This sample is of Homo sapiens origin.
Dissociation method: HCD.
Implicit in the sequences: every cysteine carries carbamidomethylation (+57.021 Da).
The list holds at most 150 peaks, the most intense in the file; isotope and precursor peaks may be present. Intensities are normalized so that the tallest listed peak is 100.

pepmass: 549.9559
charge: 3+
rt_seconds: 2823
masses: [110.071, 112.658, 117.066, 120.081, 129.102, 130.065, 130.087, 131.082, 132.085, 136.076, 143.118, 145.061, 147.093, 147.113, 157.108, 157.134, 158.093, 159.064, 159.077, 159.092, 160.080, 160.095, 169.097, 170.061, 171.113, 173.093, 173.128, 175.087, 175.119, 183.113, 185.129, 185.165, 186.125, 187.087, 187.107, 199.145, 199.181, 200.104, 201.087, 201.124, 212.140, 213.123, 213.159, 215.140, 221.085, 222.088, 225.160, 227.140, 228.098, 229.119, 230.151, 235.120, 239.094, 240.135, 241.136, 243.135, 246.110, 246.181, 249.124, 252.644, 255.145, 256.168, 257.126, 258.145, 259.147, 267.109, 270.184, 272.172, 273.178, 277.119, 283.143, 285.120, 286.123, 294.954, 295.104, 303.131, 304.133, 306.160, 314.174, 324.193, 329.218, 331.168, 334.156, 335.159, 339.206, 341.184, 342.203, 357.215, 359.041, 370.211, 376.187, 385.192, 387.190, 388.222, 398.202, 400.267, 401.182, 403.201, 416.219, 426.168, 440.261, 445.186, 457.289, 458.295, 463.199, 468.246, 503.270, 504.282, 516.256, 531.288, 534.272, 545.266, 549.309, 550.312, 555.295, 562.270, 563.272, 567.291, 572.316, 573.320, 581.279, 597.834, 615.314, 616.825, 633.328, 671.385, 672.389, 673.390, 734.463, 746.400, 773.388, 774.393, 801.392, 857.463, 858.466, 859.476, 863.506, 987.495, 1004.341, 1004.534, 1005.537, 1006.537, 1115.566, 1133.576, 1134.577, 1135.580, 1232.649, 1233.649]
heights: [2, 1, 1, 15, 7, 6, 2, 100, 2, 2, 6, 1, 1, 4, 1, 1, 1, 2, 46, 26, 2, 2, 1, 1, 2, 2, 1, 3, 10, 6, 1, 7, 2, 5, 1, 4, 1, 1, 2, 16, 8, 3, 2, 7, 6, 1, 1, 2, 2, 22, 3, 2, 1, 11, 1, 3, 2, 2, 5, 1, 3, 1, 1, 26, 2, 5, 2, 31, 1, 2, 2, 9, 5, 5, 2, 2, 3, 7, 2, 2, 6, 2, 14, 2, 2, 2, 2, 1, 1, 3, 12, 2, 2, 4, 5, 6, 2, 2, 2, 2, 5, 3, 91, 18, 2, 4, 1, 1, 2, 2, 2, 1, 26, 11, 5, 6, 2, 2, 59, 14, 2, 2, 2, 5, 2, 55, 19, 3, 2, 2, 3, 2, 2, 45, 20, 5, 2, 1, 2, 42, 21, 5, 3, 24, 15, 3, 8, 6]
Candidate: SASGIVEFWVDGKPR
Conf.: firm, 99%
Modified residues: none | Molecular formula: C75H114N20O22 | Theoretical neutral mass: 1646.8417 Da | Source protein: C-reactive protein (CRP, P02741) | Organism: Homo sapiens
Ions assigned:
175.12  y1
272.17  y2
400.27  y3
457.29  y4
572.32  y5
671.39  y6
857.46  y7
1004.53  y8
1133.58  y9
567.29  y9 2+
1232.65  y10
616.83  y10 2+
159.08  b2
246.11  b3
303.13  b4
416.22  b5
157.11  y1-H2O
158.09  y1-NH3
255.15  y2-NH3
440.26  y4-NH3
555.30  y5-NH3
1115.57  y9-H2O
228.10  b3-H2O
285.12  b4-H2O
398.20  b5-H2O
773.39  b8-H2O
131.08  a2
388.22  a5
117.07  internal-SG-CO
143.12  internal-GI-CO
145.06  internal-SG
171.11  internal-GI
185.17  internal-IV-CO
186.13  internal-GK
201.12  internal-VE-CO
213.16  internal-IV
229.12  internal-VE
240.14  internal-SGI-H2O
249.12  internal-EF-CO
258.15  internal-SGI
270.18  internal-GIV
277.12  internal-EF
306.16  internal-FW-CO
324.19  internal-IVE-H2O
334.16  internal-FW
342.20  internal-IVE
357.22  internal-SGIV
376.19  internal-VEF
401.18  internal-WVD
445.19  internal-EFW-H2O
463.20  internal-EFW
562.27  internal-VEFW
120.08  imm F
159.09  imm W
132.09  a2 isotope
160.08  b2 isotope
160.10  imm W isotope
241.14  internal-SGI-H2O isotope
259.15  internal-SGI isotope
273.18  y2 isotope
335.16  internal-FW isotope
458.30  y4 isotope
563.27  internal-VEFW isotope
573.32  y5 isotope
672.39  y6 isotope
673.39  y6 2nd isotope
774.39  b8-H2O isotope
858.47  y7 isotope
859.48  y7 2nd isotope
1005.54  y8 isotope
1006.54  y8 2nd isotope
1134.58  y9 isotope
1135.58  y9 2nd isotope
1233.65  y10 isotope